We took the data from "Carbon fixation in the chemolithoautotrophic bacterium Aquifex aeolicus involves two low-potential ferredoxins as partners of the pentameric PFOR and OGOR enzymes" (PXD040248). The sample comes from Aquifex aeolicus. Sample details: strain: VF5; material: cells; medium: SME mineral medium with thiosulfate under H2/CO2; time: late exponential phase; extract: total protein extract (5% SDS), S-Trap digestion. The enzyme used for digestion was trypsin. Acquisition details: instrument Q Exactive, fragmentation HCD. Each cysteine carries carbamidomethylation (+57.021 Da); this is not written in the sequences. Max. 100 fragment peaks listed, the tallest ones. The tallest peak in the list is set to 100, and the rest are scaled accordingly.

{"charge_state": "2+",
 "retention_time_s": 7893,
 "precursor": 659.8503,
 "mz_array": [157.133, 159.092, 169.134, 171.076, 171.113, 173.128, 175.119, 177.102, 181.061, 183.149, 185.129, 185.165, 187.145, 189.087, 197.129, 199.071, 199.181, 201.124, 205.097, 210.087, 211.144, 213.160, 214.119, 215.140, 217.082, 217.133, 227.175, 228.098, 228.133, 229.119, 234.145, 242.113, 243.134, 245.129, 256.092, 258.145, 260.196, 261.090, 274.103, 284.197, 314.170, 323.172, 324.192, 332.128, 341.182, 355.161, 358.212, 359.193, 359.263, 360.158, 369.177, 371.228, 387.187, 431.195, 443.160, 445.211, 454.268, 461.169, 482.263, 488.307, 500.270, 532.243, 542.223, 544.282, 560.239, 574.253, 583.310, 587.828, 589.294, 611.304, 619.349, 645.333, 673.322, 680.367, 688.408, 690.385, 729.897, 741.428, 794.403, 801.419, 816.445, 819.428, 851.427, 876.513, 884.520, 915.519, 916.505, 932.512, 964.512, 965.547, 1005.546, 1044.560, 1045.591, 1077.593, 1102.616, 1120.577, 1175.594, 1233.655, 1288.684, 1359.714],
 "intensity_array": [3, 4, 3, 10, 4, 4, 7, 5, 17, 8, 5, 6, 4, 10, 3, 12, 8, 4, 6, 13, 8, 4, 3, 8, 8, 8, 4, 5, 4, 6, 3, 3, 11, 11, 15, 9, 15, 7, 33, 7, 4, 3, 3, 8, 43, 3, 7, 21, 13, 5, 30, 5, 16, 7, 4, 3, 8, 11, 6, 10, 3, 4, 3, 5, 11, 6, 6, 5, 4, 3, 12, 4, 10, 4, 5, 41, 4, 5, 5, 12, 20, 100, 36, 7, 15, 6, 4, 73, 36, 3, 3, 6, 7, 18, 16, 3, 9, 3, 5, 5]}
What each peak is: [(819.428, "y7"), (932.512, "y8"), (690.385, "y6"), (274.103, "b3"), (369.177, "b4-H2O"), (359.193, "a4"), (387.187, "b4"), (1102.616, "y10"), (256.092, "b3-H2O"), (260.196, "y2"), (359.263, "y3"), (199.071, "b2-H2O"), (619.349, "y5"), (801.419, "y7-H2O"), (243.134, "int(IE)"), (461.169, "int(EAME)"), (189.087, "a2"), (488.307, "y4"), (258.145, "int(SGL)"), (215.140, "int(IE-CO)"), (217.082, "b2"), (199.181, "int(LI-CO)"), (332.128, "int(EAM)"), (261.090, "int(ME)"), (1045.591, "y9"), (284.197, "int(GLI)"), (431.195, "int(AMEV)"), (229.119, "int(EV)"), (482.263, "b5-H2O"), (185.165, "int(VL-CO)"), (371.228, "int(SGLI)"), (360.158, "int(MEV)"), (314.170, "int(IEA)"), (227.175, "int(LI)"), (171.113, "int(GL)"), (201.124, "int(EV-CO)"), (213.160, "int(VL)"), (500.270, "b5"), (611.304, "b6-H2O"), (445.211, "int(IEAM)")]
First choice: ESGLIEAMEVLK - confident, 99%
Modifications: none; Formula: C57H99N13O20S; Error: +0.8 ppm; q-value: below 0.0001; Protein match: PhoH-like protein (phoH, O67366); Neutral mass: 1317.686 Da